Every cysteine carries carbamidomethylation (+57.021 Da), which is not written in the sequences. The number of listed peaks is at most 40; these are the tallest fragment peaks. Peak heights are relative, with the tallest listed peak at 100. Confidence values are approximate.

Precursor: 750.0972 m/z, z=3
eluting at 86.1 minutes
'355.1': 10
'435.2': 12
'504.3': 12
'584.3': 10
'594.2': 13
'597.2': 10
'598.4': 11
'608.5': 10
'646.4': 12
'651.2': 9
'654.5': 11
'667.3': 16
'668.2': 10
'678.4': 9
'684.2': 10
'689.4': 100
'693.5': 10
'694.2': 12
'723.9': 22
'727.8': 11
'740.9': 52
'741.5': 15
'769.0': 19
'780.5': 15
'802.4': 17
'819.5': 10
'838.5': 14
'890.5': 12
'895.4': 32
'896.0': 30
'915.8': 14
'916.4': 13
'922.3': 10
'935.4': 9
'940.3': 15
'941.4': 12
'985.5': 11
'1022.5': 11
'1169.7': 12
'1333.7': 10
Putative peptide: VLANAAATPDKPALILPTIGSSK (90%)
PTMs: none | Precursor error: -6.2 ppm | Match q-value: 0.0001 | Organism: Prymnesium parvum
Peak identities:
y18(3+) or b7-NH3 594.2
b14(2+) 667.3
y7 689.4
b15(2+) 723.9
y15(2+) 769.0
b16(2+) 780.5
y8 802.4
y16(2+) 819.5
y18(2+) 890.5
y9 915.8
b14 1333.7

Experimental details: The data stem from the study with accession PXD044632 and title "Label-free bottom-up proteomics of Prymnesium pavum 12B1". Sample species: Prymnesium parvum. The peptides result from digestion with trypsin. These are CID spectra acquired on Orbitrap Fusion. Low-resolution MS/MS; allow 0.5 m/z on fragment masses.